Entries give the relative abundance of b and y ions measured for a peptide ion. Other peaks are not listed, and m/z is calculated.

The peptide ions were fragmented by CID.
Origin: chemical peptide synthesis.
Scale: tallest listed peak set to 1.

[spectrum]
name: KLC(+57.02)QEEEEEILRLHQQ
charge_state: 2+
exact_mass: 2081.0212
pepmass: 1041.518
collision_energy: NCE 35
Product m/z, intensity, assignment
402.217, 0.02, b3
412.194, 0.09, y3
525.278, 0.06, y4
530.276, 0.02, b4
583.320, 0.01, y9++
588.248, 0.01, b9++
644.790, 0.01, b10++
659.318, 0.04, b5
681.379, 0.26, y5
701.332, 0.01, b11++
712.362, 0.01, y11++
779.383, 0.03, b12++
788.361, 0.07, b6
794.463, 0.25, y6
840.913, 0.04, y13++
904.454, 0.43, b14++
907.547, 0.22, y7
917.403, 0.12, b7
920.928, 0.30, y14++
968.483, 1.00, b15++
977.470, 0.47, y15++
1036.590, 0.01, y8
1046.446, 0.02, b8
1165.632, 0.20, y9
1175.489, 0.12, b9
1288.573, 0.13, b10
1294.675, 0.21, y10
1401.657, 0.15, b11
1423.718, 0.18, y11
1552.760, 0.09, y12
1557.758, 0.17, b12
1670.842, 0.16, b13
1680.819, 0.04, y13
1807.901, 0.10, b14
1840.849, 0.02, y14
1935.959, 0.01, b15
1953.933, 0.01, y15

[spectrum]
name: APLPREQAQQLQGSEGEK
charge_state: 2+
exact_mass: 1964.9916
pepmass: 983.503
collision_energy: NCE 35
Product m/z, intensity, assignment
282.181, 0.01, b3
333.177, 0.18, y3
379.234, 0.01, b4
462.219, 0.08, y4
488.241, 0.01, y9++
496.270, 0.02, b9++
535.335, 0.06, b5
549.251, 0.10, y5
552.270, 0.02, y10++
560.299, 0.03, b10++
606.273, 0.47, y6
616.841, 0.01, b11++
664.378, 0.08, b6
680.870, 0.04, b12++
709.381, 0.03, b13++
716.339, 0.11, y13++
734.332, 0.13, y7
752.897, 0.02, b14++
792.436, 0.15, b7
794.390, 0.04, y14++
817.418, 0.05, b15++
842.916, 1.00, y15++
845.929, 0.04, b16++
847.416, 0.26, y8
863.473, 0.19, b8
899.458, 0.27, y16++
910.450, 0.22, b17++
947.984, 0.06, y17++
975.474, 0.50, y9
991.532, 0.17, b9
1103.533, 0.08, y10
1119.591, 0.32, b10
1174.570, 0.10, y11
1232.675, 0.47, b11
1302.628, 0.05, y12
1360.733, 0.56, b12
1417.755, 0.11, b13
1431.671, 0.04, y13
1504.787, 0.08, b14
1587.772, 0.01, y14
1633.829, 0.23, b15
1684.825, 0.06, y15
1690.851, 0.02, b16
1797.909, 0.01, y16
1819.893, 0.02, b17

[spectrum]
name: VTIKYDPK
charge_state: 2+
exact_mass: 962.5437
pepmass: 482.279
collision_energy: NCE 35
Product m/z, intensity, assignment
147.113, 0.01, y1
201.123, 0.01, b2
244.166, 0.58, y2
261.632, 0.01, y4++
303.186, 0.01, b5++
314.207, 0.01, b3
325.679, 0.01, y5++
359.193, 0.01, y3
360.700, 0.01, b6++
382.221, 0.01, y6++
409.226, 0.01, b7++
432.745, 0.01, y7++
442.302, 0.01, b4
522.256, 0.01, y4
605.366, 0.01, b5
650.351, 0.01, y5
720.393, 1.00, b6
763.435, 0.01, y6
817.445, 0.01, b7
864.483, 0.01, y7

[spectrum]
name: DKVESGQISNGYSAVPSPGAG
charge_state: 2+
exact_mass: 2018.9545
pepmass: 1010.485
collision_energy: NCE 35
Product m/z, intensity, assignment
301.151, 0.14, y4
343.198, 0.01, b3
388.183, 0.01, y5
472.240, 0.01, b4
485.235, 0.63, y6
558.270, 0.01, b11++
559.272, 0.01, b5
584.304, 0.11, y7
616.294, 0.01, b6
655.341, 0.02, y8
683.318, 0.01, b13++
718.836, 0.01, b14++
742.373, 0.07, y9
744.352, 0.03, b7
768.370, 0.01, b15++
816.897, 0.01, b16++
857.436, 0.14, b8
860.413, 0.01, b17++
905.436, 0.02, y10
908.939, 0.02, b18++
937.450, 0.03, b19++
944.468, 0.06, b9
952.971, 0.14, y20++
962.458, 0.05, y11
972.969, 0.19, b20++
1058.511, 0.04, b10
1076.501, 0.04, y12
1115.533, 0.01, b11
1163.533, 0.12, y13
1276.617, 0.03, y14
1278.596, 0.11, b12
1365.628, 0.03, b13
1404.675, 0.01, y15
1436.665, 0.10, b14
1461.697, 0.02, y16
1535.734, 1.00, b15
1548.729, 0.02, y17
1632.786, 0.01, b16
1677.771, 0.01, y18
1719.818, 0.12, b17
1776.840, 0.01, y19

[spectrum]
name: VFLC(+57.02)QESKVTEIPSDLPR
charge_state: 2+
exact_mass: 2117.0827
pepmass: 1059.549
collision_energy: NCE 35
Product m/z, intensity, assignment
360.228, 0.01, b3
385.256, 0.12, y3
500.283, 0.02, y4
514.275, 0.01, y9++
520.259, 0.01, b4
546.281, 0.01, b9++
587.315, 0.02, y5
648.317, 0.03, b5
661.326, 0.04, b11++
671.372, 0.01, y12++
684.367, 0.55, y6
735.894, 0.01, y13++
766.395, 0.01, b13++
777.360, 0.05, b6
797.452, 0.28, y7
799.923, 0.04, y14++
864.392, 0.02, b7
867.424, 0.02, b15++
879.938, 0.09, y15++
923.966, 0.01, b16++
926.494, 0.12, y8
936.480, 0.12, y16++
972.493, 0.03, b17++
992.487, 0.09, b8
1010.014, 0.10, y17++
1027.542, 1.00, y9
1091.555, 0.14, b9
1126.610, 0.27, y10
1192.603, 0.03, b10
1254.705, 0.09, y11
1321.646, 0.13, b11
1341.737, 0.17, y12
1434.730, 0.28, b12
1470.780, 0.06, y13
1531.782, 0.02, b13
1598.838, 0.04, y14
1618.815, 0.01, b14
1733.841, 0.21, b15
1758.869, 0.03, y15
1846.926, 0.04, b16
1871.953, 0.01, y16
1943.978, 0.01, b17

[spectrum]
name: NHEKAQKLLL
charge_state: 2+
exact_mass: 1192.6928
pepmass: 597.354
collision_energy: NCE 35
Product m/z, intensity, assignment
245.186, 0.08, y2
252.109, 0.08, b2
343.234, 0.01, y6++
358.270, 0.02, y3
381.152, 0.10, b3
407.281, 0.01, y7++
418.722, 0.07, b7++
471.803, 0.03, y8++
475.264, 0.27, b8++
486.365, 0.04, y4
509.247, 0.07, b4
531.806, 1.00, b9++
540.332, 0.16, y9++
580.284, 0.21, b5
614.424, 0.01, y5
685.461, 0.03, y6
708.342, 0.04, b6
813.556, 0.07, y7
836.437, 0.05, b7
942.598, 0.08, y8
949.521, 0.14, b8
1062.605, 0.04, b9
1079.657, 0.01, y9

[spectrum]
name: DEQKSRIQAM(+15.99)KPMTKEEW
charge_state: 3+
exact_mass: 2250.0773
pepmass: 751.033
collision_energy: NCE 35
Product m/z, intensity, assignment
245.077, 0.05, b2
251.119, 0.01, b4++
296.142, 0.01, y4++
334.140, 0.03, y2
373.135, 0.10, b3
412.186, 0.01, y6++
429.227, 0.02, b7++
460.713, 0.06, y7++
463.182, 0.02, y3
493.257, 0.02, b8++
501.230, 0.02, b4
524.760, 0.06, y8++
528.775, 0.06, b9++
588.262, 0.06, b5
591.277, 0.13, y4
598.278, 0.04, y9++
602.293, 0.15, b10++
666.340, 0.80, b11++
692.325, 0.15, y5
697.826, 0.06, y11++
714.867, 0.13, b12++
744.363, 0.04, b6
754.368, 0.01, y12++
780.387, 0.07, b13++
823.365, 0.05, y6
830.911, 0.08, b14++
832.418, 0.12, y13++
857.448, 0.10, b7
875.934, 0.48, y14++
894.958, 0.47, b15++
920.418, 1.00, y7
939.982, 0.35, y15++
959.480, 0.44, b16++
985.506, 0.15, b8
1004.011, 0.12, y16++
1024.001, 0.44, b17++
1048.513, 0.11, y8
1056.543, 0.11, b9
1068.532, 0.01, y17++
1195.549, 0.02, y9
1203.579, 0.07, b10
1266.586, 0.03, y10
1331.674, 0.03, b11
1394.644, 0.01, y11
1428.726, 0.01, b12
1507.728, 0.01, y12
1559.767, 0.01, b13
1750.861, 0.01, y14

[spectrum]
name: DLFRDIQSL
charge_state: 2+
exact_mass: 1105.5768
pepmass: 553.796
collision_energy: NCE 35
Product m/z, intensity, assignment
219.134, 0.49, y2
229.118, 0.08, b2
266.648, 0.01, b4++
324.161, 0.02, b5++
347.193, 0.09, y3
366.206, 0.03, y6++
376.187, 0.03, b3
380.703, 0.01, b6++
444.732, 0.17, b7++
460.277, 0.03, y4
488.248, 0.87, b8++
496.282, 0.03, y8++
532.288, 0.27, b4
575.304, 0.05, y5
647.315, 0.01, b5
731.405, 0.04, y6
760.399, 0.33, b6
878.473, 0.13, y7
888.457, 1.00, b7
975.489, 0.11, b8

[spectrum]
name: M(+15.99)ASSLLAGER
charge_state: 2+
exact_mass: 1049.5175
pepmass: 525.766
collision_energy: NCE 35
Product m/z, intensity, assignment
175.119, 0.06, y1
219.080, 0.56, b2
304.162, 0.06, y2
306.112, 0.15, b3
329.698, 0.01, y6++
361.183, 0.68, y3
373.214, 0.01, y7++
393.144, 0.07, b4
416.730, 0.02, y8++
432.220, 0.74, y4
452.248, 0.01, y9++
506.228, 0.24, b5
545.304, 0.77, y5
619.312, 0.26, b6
658.388, 0.34, y6
690.349, 0.22, b7
745.420, 0.70, y7
747.371, 0.05, b8
832.452, 1.00, y8
876.413, 0.07, b9
903.489, 0.07, y9

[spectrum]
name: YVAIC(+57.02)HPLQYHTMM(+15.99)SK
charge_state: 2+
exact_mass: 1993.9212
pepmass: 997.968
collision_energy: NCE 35
Product m/z, intensity, assignment
334.176, 0.03, b3
381.180, 0.01, y3
512.221, 0.03, y4
607.291, 0.05, b5
613.268, 0.12, y5
623.308, 0.01, b10++
626.297, 0.03, y10++
691.837, 0.01, b11++
694.826, 0.04, y11++
742.361, 0.08, b12++
744.350, 0.41, b6
750.327, 0.17, y6
774.841, 0.14, y12++
831.383, 0.29, y13++
841.403, 0.04, b7
866.902, 0.33, y14++
881.399, 0.25, b14++
913.391, 0.17, y7
924.915, 0.18, b15++
954.487, 0.12, b8
1041.449, 0.08, y8
1082.545, 0.17, b9
1154.533, 0.06, y9
1245.609, 0.19, b10
1251.586, 1.00, y10
1382.667, 0.20, b11
1388.645, 0.30, y11
1483.715, 0.07, b12
1548.676, 0.15, y12
1614.756, 0.06, b13
1661.760, 0.03, y13
1732.797, 0.03, y14
1761.791, 0.01, b14

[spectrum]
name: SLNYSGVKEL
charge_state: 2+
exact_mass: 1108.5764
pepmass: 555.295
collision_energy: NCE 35
Product m/z, intensity, assignment
201.123, 0.21, b2
261.145, 0.12, y2
273.168, 0.01, y5++
315.166, 0.18, b3
389.239, 1.00, y3
398.216, 0.01, y7++
425.227, 0.03, b8++
455.237, 0.19, y8++
478.230, 0.33, b4
488.308, 0.09, y4
489.748, 0.78, b9++
511.779, 0.03, y9++
545.329, 0.43, y5
565.262, 0.06, b5
622.283, 0.04, b6
632.361, 0.87, y6
721.352, 0.50, b7
795.425, 0.41, y7
849.446, 0.33, b8
909.468, 0.93, y8
978.489, 0.69, b9
1022.552, 0.01, y9